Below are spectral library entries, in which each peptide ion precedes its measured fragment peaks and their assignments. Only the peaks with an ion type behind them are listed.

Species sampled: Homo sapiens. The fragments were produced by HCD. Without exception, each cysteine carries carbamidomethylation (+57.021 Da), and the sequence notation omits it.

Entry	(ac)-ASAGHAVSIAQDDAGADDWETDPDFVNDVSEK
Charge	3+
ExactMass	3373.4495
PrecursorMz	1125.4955
mz 363.187 I 18 annotation y3
mz 395.204 I 7 annotation int. HAVS
mz 430.157 I 5 annotation int. AQDD
mz 462.257 I 5 annotation y4
mz 537.243 I 13 annotation b6
mz 575.273 I 19 annotation y10++
mz 577.280 I 7 annotation y5
mz 636.308 I 16 annotation b7
mz 691.323 I 24 annotation y6
mz 697.323 I 4 annotation b15++
mz 723.335 I 9 annotation b8
mz 790.392 I 13 annotation y7
mz 818.414 I 18 annotation b9-H2O
mz 836.428 I 13 annotation b9
mz 907.460 I 15 annotation b10
mz 937.462 I 16 annotation y8
mz 1035.512 I 6 annotation b11
mz 1149.539 I 100 annotation y10
mz 1264.553 I 28 annotation y11
mz 1336.616 I 22 annotation b14
mz 1365.617 I 35 annotation y12
mz 1494.657 I 16 annotation y13
mz 1694.719 I 19 annotation b18
Certainty: firm

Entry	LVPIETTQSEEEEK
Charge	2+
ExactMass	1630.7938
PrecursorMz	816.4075
mz 129.103 I 1 annotation y1-H2O
mz 147.113 I 2 annotation y1
mz 183.150 I 34 annotation int. PI-CO
mz 185.166 I 15 annotation a2
mz 211.145 I 21 annotation int. PI
mz 213.161 I 7 annotation b2
mz 258.146 I 1 annotation y2-H2O
mz 276.158 I 4 annotation y2
mz 340.188 I 16 annotation int. PIE
mz 387.189 I 1 annotation y3-H2O
mz 405.200 I 2 annotation y3
mz 441.236 I 5 annotation int. PIET
mz 534.243 I 4 annotation y4
mz 542.284 I 1 annotation int. PIETT
mz 663.287 I 3 annotation y5
mz 670.343 I 3 annotation int. PIETTQ
mz 701.327 I 12 annotation y12-H2O++
mz 710.330 I 100 annotation y12++
mz 750.318 I 14 annotation y6
mz 860.369 I 1 annotation y7-H2O
mz 861.352 I 3 annotation y7-NH3
mz 878.378 I 8 annotation y7
mz 961.417 I 1 annotation y8-H2O
mz 979.426 I 12 annotation y8
mz 1080.472 I 26 annotation y9
mz 1191.505 I 7 annotation y10-H2O
mz 1209.517 I 49 annotation y10
mz 1322.603 I 9 annotation y11
mz 1419.650 I 20 annotation y12
Certainty: firm

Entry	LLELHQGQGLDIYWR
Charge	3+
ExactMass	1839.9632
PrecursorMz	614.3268
mz 110.071 I 36 annotation imm(H)
mz 136.075 I 25 annotation imm(Y)
mz 143.118 I 8 annotation int. GL-CO
mz 158.092 I 5 annotation y1-NH3
mz 159.091 I 6 annotation imm(W)
mz 171.112 I 4 annotation int. GL
mz 175.119 I 26 annotation y1
mz 199.180 I 100 annotation a2
mz 201.123 I 10 annotation int. LD-CO
mz 215.138 I 5 annotation int. LE-CO
mz 223.154 I 4 annotation int. LH-CO
mz 227.175 I 26 annotation b2
mz 229.120 I 3 annotation int. LD
mz 243.133 I 7 annotation int. LE
mz 251.149 I 14 annotation int. LH
mz 266.124 I 15 annotation int. HQ
mz 286.139 I 3 annotation int. GLD
mz 322.155 I 3 annotation int. YW-CO
mz 344.171 I 11 annotation y2-NH3
mz 350.148 I 3 annotation int. YW
mz 356.218 I 4 annotation b3
mz 361.198 I 19 annotation y2
mz 362.179 I 14 annotation int. ELH-H2O
mz 379.208 I 9 annotation int. LHQ
mz 380.191 I 17 annotation int. ELH
mz 493.277 I 4 annotation int. LELH
mz 507.233 I 5 annotation y3-NH3
mz 508.248 I 7 annotation int. ELHQ
mz 524.260 I 42 annotation y3
mz 637.344 I 52 annotation y4
mz 734.424 I 3 annotation b6
mz 752.371 I 52 annotation y5
mz 865.454 I 5 annotation y6
mz 922.475 I 22 annotation y7
mz 976.518 I 8 annotation b9
mz 1033.499 I 5 annotation y8-NH3
mz 1107.558 I 18 annotation y9
mz 1218.599 I 6 annotation y10-NH3
mz 1235.615 I 7 annotation y10
Certainty: firm

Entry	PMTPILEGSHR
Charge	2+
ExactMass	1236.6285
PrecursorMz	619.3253
mz 175.120 I 10 annotation y1
mz 201.106 I 39 annotation a2
mz 229.101 I 39 annotation b2
mz 330.149 I 12 annotation b3
mz 454.749 I 7 annotation y8++
mz 456.233 I 24 annotation y4
mz 585.275 I 15 annotation y5
mz 698.359 I 37 annotation y6
mz 811.438 I 11 annotation y7
mz 908.498 I 100 annotation y8
mz 1009.542 I 15 annotation y9
Certainty: good

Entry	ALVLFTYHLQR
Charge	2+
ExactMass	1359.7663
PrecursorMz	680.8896
mz 120.081 I 4 annotation imm(F)
mz 157.133 I 30 annotation a2
mz 175.119 I 9 annotation y1
mz 185.128 I 76 annotation b2
mz 284.196 I 72 annotation b3
mz 303.175 I 7 annotation y2
mz 397.278 I 9 annotation b4
mz 409.217 I 7 annotation y6++
mz 416.259 I 8 annotation y3
mz 482.752 I 11 annotation y7++
mz 539.295 I 12 annotation y8++
mz 539.797 I 15 annotation y8++ 13C
mz 553.315 I 14 annotation y4
mz 588.829 I 34 annotation y9++
mz 671.892 I 8 annotation prec-H2O++
mz 716.382 I 32 annotation y5
mz 817.428 I 61 annotation y6
mz 964.497 I 100 annotation y7
mz 1077.576 I 66 annotation y8
mz 1176.652 I 12 annotation y9
Certainty: firm